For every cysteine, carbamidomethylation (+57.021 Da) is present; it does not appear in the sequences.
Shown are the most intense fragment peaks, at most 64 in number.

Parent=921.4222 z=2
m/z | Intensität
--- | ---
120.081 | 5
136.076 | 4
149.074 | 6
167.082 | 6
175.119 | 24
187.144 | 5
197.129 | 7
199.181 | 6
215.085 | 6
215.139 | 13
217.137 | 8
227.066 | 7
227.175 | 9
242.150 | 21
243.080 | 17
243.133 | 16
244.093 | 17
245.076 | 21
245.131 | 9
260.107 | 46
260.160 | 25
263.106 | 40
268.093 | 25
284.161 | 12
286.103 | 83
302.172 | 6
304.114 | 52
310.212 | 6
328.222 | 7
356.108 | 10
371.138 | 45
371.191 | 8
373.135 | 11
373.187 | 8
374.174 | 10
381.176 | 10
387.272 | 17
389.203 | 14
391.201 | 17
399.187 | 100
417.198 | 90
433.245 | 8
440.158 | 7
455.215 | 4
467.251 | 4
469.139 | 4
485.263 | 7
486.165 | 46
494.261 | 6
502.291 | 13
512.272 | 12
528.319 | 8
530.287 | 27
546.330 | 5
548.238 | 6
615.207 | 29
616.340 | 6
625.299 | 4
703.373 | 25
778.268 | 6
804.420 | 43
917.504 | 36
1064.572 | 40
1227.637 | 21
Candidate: [Gln->pyro-Glu]-QMQDEYFLTSNDVIR (prob. 0.99)
Modified residues: cyclisation to pyroglutamate on the N-terminus; Elemental formula: C80H120N20O28S; Calculated mass: 1840.8302 Da; Mass error: -0.2 ppm; Explained intensity: 33%; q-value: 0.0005; Observed mass: 1840.830 Da
Explained peaks:
| m/z | ion |
|---|---|
| 120.081 | F immonium |
| 136.076 | Y immonium |
| 175.119 | y(1) |
| 215.085 | a(2) |
| 243.080 | b(2) |
| 284.161 | int(LTS-H2O) |
| 302.172 | int(LTS) |
| 371.138 | b(3) |
| 373.135 | int(QDE) |
| 387.272 | y(3) |
| 469.139 | b(4)-NH3 |
| 486.165 | b(4) |
| 615.207 | b(5) |
| 616.340 | y(5) |
| 703.373 | y(6) |
| 778.268 | b(6) |
| 804.420 | y(7) |
| 917.504 | y(8) |
| 1064.572 | y(9) |
| 1227.637 | y(10) |

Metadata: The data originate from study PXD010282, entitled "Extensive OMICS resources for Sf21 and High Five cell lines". The study's record names Spodoptera frugiperda and Trichoplusia ni. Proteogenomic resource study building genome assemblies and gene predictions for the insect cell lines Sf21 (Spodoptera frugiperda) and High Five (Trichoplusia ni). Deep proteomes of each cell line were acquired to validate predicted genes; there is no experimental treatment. Sample details: strain: Sf21; material: cells; extract: tryptic peptides, high pH reversed-phase prefractionated; method: MaxQuant Andromeda peak list, HCD FTMS. The sample was digested using trypsin. Peaks come from MaxQuant's processed lists, in which most multiply charged fragments are given as 1+.